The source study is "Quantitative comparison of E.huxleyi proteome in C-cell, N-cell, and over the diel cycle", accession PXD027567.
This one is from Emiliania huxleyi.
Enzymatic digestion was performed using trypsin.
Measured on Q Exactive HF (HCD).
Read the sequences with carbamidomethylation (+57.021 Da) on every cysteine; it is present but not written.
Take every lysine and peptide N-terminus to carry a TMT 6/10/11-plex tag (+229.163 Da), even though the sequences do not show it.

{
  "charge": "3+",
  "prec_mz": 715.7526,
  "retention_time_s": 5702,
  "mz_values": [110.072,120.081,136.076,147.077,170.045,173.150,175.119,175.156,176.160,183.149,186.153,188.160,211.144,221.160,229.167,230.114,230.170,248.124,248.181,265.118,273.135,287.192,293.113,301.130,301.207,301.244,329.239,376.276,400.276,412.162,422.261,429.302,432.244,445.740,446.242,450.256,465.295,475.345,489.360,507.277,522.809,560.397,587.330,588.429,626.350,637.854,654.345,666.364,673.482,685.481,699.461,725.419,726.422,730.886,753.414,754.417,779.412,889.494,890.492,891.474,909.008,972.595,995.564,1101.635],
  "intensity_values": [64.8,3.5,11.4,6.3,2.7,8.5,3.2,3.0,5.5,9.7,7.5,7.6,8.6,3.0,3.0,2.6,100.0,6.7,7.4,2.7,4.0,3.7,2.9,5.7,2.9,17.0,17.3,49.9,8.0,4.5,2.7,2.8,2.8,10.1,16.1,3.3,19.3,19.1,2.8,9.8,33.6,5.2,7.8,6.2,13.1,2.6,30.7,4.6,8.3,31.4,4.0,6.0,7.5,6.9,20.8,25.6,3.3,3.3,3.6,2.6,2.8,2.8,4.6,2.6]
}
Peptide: VAGKDDETGEPLVK [very high, 99%]
Mods: only the fixed ones
Molecular formula: C86[13C]12H164N19[15N]3O30
Calculated mass: 2144.2297 Da
Error: +2.9 ppm
Matched intensity: 47%
Bond coverage: 11 of 13
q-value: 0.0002
Fragment annotation: [(230.17, "whole tag"), (376.28, "y(1)"), (522.81, "b(6)²⁺"), (685.48, "y(4)"), (465.30, "b(5)²⁺"), (475.35, "y(2)"), (329.24, "b(1)"), (301.24, "a(1)"), (400.28, "b(2)"), (587.33, "b(7)²⁺"), (730.89, "b(10)²⁺"), (588.43, "y(3)"), (666.36, "b(9)²⁺"), (779.41, "b(11)²⁺"), (909.01, "y(13)²⁺"), (429.30, "a(3)"), (972.60, "y(7)"), (1101.64, "y(8)"), (637.85, "b(8)²⁺")]